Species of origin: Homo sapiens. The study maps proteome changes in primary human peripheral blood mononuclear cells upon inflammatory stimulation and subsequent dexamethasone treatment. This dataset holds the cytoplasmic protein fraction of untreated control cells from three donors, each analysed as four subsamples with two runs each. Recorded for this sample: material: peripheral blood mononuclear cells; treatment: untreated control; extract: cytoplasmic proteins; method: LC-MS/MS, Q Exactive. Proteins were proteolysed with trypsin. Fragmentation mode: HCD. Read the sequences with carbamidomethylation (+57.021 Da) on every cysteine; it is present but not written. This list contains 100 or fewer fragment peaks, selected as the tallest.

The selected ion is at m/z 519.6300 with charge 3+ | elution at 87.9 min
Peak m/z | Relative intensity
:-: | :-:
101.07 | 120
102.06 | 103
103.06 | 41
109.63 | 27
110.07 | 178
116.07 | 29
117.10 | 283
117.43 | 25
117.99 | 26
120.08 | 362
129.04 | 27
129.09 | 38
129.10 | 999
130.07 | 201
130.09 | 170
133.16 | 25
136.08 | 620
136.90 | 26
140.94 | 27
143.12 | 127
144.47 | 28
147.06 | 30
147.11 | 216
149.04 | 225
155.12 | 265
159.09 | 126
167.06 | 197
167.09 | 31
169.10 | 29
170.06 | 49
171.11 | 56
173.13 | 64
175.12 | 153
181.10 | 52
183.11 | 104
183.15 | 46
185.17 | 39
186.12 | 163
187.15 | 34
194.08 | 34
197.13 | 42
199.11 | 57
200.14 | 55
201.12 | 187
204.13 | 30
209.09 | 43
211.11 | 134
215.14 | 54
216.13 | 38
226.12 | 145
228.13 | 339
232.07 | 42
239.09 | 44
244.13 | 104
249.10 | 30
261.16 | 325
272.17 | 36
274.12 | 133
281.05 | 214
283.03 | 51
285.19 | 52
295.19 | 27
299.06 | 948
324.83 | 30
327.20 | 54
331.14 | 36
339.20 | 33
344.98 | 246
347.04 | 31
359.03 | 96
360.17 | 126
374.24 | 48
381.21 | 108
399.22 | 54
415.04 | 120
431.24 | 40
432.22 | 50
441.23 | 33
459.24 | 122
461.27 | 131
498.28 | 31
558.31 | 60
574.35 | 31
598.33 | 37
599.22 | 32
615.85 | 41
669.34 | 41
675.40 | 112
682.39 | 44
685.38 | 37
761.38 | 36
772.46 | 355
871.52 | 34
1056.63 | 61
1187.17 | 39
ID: VQVMGK(carb)VPTISINK
Confidence: 0.80
Lower-ranked matches: (carb)-VQVMGKVPTISINK (confidence 0.10)
Protein match: Adenylyl cyclase-associated protein 1 (CAP1, Q01518); Location: 399-412; Taxon: Homo sapiens
Assignments (top candidate):
* 101.07 = immonium Q
* 129.10 = y(1)-H2O
* 130.09 = y(1)-NH3
* 147.11 = y(1)
* 200.14 = a(2)
* 211.11 = b(2)-NH3
* 228.13 = b(2)
* 244.13 = y(2)-NH3
* 261.16 = y(2)
* 327.20 = b(3)
* 360.17 = MGK(carb) internal
* 374.24 = y(3)
* 399.22 = PTIS internal
* 459.24 = VMGK(carb) internal
* 461.27 = y(4)
* 574.35 = y(5)
* 615.85 = y(11)++
* 669.34 = b(6)-NH3
* 675.40 = y(6)
* 772.46 = y(7)
* 871.52 = y(8)